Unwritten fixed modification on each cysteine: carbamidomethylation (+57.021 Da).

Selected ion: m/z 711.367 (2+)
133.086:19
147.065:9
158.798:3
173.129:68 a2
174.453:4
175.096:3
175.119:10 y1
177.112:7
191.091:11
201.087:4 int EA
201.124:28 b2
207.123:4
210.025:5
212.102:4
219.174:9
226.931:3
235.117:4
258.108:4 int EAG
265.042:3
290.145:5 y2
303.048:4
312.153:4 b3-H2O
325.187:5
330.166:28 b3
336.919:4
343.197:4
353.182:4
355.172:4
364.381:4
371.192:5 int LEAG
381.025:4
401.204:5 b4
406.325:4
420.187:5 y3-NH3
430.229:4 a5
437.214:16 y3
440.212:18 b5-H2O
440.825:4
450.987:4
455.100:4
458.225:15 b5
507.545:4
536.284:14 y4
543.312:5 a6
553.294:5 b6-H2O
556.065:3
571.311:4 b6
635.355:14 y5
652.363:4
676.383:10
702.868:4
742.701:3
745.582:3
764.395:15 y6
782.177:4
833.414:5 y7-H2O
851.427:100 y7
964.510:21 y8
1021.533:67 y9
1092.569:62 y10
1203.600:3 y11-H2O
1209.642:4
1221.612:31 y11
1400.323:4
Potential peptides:
#1 SLEAGISEVVFDR, 99%
Mods: none
Monoisotopic mass: 1420.7198 Da
Cleavages seen: 11 of 12
Protein: Large ribosomal subunit protein uL18 (rplR, Q3ZZQ8)
Position in protein: 86-98
Protein's organism: Dehalococcoides mccartyi
Order not fixed by the main ion series: S1-L2

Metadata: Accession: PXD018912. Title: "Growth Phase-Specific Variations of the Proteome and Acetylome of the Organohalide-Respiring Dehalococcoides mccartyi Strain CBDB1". The sample was sourced from Dehalococcoides mccartyi CBDB1. The sample was digested using trypsin.